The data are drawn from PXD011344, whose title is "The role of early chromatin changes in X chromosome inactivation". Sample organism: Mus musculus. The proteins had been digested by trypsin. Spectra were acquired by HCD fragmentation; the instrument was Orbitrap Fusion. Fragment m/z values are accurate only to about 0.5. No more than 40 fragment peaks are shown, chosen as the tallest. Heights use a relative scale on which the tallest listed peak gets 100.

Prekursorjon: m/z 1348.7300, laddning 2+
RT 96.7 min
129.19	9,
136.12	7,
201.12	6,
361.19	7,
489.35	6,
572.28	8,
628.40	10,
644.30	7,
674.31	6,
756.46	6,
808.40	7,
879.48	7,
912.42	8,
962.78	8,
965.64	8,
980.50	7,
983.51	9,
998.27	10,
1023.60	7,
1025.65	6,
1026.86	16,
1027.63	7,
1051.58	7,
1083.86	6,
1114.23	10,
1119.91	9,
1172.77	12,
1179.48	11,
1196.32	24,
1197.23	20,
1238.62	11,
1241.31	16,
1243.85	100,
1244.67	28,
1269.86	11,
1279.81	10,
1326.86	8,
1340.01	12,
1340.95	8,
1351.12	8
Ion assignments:
m/z 361.19: y3
m/z 489.35: y4
m/z 1172.77: y10
m/z 1269.86: y11
m/z 808.40: y14++
m/z 998.27: y18++
m/z 1026.86: y19++
m/z 1119.91: y21++
m/z 201.12: b2
m/z 912.42: b9
m/z 983.51: b10
m/z 1326.86: b13
m/z 129.19: y1-H2O
m/z 965.64: b10-H2O
m/z 674.31: a7
m/z 1340.01: precursor-H2O++
Best hit: SLEEGEGPIAVIMTPTRELALQITK [0.99]
Modifications: none; Error: -0.4 ppm; Intensity explained: 30%; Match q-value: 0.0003; From protein: Probable ATP-dependent RNA helicase DDX46 (Ddx46, Q569Z5); Residues: 439-463; Precursor neutral mass: 2695.445 Da; Stretches of unproven order: S1-L2, G5-E6, P8-I9, I12-M13, T16-L21, I23-K25